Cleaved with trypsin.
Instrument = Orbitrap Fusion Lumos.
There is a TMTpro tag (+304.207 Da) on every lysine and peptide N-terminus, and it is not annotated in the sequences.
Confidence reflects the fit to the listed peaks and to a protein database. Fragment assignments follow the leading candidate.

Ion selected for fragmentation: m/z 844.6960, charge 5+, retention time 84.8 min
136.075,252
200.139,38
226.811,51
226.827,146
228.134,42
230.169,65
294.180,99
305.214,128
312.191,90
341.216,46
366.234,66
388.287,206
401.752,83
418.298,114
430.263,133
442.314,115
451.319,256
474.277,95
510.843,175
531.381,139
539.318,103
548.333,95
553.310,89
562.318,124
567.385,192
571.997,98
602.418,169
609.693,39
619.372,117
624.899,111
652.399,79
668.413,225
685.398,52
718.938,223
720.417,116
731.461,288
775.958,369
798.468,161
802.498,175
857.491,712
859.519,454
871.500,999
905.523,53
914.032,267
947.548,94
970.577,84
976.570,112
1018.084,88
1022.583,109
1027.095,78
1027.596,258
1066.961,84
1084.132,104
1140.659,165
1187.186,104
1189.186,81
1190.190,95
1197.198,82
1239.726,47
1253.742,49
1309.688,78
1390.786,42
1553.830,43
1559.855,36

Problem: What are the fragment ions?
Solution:
451.319,y1
442.314,y2++
510.843,y3++
567.385,y4++
624.899,y5++
668.413,y6++
718.938,y7++
775.958,y8++
857.491,y9++
571.997,y9+++
914.032,y10++
609.693,y10+++
970.577,y11++
1027.596,y12++
685.398,y12+++
1084.132,y13++
1239.726,y16++
418.298,b1
531.381,b2
602.418,b3
731.461,b4
802.498,b5
859.519,b6
1022.583,b7
1309.688,b10
871.500,b11++
976.570,b13++
1027.095,b14++
1140.659,b16++
1197.198,b17++
1253.742,b18++
905.523,y10-NH3++
1018.084,b14-H2O++
200.139,int. IN-CO
228.134,int. IN
294.180,int. PLT-H2O
312.191,int. PLT
341.216,int. INL
539.318,int. PLTIN
548.333,int. DK
619.372,int. ADK
652.399,int. PLTINL
720.417,int. TADK
136.075,Imm-Y
305.214,intact tag

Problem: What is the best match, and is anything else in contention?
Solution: {"LLAEAGYTADKPLTINLLYNTSDLHKK": "confident"}

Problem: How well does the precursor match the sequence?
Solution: That is an error of +0.6 ppm, since the calculated m/z is 844.6955.